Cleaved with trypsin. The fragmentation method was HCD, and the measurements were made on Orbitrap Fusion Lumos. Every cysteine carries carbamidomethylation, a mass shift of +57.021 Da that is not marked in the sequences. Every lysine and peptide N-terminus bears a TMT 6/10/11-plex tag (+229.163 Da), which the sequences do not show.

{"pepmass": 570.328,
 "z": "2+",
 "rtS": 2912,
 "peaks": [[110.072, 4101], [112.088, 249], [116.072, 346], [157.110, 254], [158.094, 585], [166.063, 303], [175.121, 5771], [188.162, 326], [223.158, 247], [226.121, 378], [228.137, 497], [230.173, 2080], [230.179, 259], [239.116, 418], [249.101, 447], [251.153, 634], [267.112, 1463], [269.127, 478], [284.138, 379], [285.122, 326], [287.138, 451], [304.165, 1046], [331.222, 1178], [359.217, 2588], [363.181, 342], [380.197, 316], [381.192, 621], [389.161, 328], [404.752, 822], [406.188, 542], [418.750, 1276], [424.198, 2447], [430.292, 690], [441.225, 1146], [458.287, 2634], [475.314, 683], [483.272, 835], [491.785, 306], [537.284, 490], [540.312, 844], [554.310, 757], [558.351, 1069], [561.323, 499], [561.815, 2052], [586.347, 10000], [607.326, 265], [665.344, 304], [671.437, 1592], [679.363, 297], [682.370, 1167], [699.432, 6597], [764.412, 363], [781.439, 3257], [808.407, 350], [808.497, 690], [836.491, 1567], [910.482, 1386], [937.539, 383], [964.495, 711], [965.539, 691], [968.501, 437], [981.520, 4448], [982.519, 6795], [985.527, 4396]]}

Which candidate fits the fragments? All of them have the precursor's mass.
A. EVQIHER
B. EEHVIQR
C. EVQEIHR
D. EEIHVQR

Selected: A, EVQIHER. Matching b and y ions: 14 for A, 5 for B, 9 for C and 5 for D.

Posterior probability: 99%
Assignments: 110.072 H immonium, 112.088 R-NH3 immonium, 157.110 y1-H2O, 158.094 y1-NH3, 175.121 y1, 223.158 int IH-CO, 228.137 int VQ, 230.173 cleaved tag, 239.116 int HE-CO, 249.101 int HE-H2O, 251.153 int IH, 267.112 int HE, 287.138 y2-NH3, 304.165 y2, 331.222 a1, 359.217 b1, 380.197 int IHE, 418.750 b5++, 424.198 y3-NH3, 430.292 a2, 441.225 y3, 458.287 b2, 483.272 b6++, 537.284 y4-NH3, 554.310 y4, 558.351 a3, 561.323 p-H2O++, 561.815 p-NH3++, 586.347 b3, 665.344 y5-NH3, 671.437 a4, 682.370 y5, 699.432 b4, 764.412 y6-NH3, 781.439 y6, 808.497 a5, 836.491 b5, 937.539 a6, 965.539 b6